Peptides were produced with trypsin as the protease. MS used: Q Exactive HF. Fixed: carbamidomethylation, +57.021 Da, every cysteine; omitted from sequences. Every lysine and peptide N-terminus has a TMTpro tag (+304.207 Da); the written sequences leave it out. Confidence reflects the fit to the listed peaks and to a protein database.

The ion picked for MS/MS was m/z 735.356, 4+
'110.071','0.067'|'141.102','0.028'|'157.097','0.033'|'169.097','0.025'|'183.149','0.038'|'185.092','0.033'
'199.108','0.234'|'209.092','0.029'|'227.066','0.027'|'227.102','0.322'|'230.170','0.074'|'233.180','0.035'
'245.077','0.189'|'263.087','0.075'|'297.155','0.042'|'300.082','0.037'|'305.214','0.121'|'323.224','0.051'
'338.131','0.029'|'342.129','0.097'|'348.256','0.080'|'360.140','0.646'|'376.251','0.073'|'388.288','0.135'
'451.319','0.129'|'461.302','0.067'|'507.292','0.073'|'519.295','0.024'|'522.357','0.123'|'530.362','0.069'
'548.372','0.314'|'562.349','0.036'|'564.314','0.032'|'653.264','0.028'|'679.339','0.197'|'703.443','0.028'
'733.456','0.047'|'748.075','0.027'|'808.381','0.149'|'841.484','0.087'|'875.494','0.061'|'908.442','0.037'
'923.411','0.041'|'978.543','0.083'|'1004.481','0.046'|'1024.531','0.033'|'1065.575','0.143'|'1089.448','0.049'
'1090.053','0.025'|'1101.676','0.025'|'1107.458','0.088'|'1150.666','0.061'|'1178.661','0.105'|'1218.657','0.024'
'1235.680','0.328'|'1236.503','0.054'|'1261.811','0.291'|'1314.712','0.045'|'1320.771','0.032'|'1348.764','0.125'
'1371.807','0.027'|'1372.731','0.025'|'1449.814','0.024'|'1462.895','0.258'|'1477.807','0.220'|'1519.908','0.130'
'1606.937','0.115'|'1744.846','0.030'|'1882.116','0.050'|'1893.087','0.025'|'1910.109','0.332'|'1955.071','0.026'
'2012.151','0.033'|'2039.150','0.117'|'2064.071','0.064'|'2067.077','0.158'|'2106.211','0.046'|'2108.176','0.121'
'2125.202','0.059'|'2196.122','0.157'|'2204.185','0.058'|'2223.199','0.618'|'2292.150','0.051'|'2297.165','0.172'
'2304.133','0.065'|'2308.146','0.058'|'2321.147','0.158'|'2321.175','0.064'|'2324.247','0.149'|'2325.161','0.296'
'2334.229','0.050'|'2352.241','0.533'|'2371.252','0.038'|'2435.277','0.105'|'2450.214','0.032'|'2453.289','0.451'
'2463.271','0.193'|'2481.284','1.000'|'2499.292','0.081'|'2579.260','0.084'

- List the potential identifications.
  1. RPGPEHSLGLEKES(+79.97)DEEPED, 0.99

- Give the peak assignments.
  110.07 is imm. H; 199.11 is int PE-CO; 209.09 is int PE-H2O; 227.10 is int PE; 245.08 is y2-H2O; 263.09 is y2; 305.21 is intact tag; 342.13 is y3-H2O; 360.14 is y3; 562.35 is int EK; 841.48 is b5; 978.54 is b6; 1065.58 is b7; 1150.67 is a8; 1178.66 is b8; 1218.66 is b9-NH3; 1235.68 is b9; 1320.77 is a10; 1348.76 is b10; 1449.81 is a11; 1477.81 is b11; 1882.12 is a12; 1893.09 is b12-NH3; 1910.11 is b12; 2039.15 is b13; 2108.18 is b14-H3PO4; 2223.20 is b15-H3PO4; 2304.13 is b15-NH3; 2321.18 is b15; 2352.24 is b16-H3PO4; 2450.21 is b16; 2481.28 is b17-H3PO4; 2579.26 is b17

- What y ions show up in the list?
  y2 and y3.

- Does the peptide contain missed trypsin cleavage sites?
  1, namely after K12.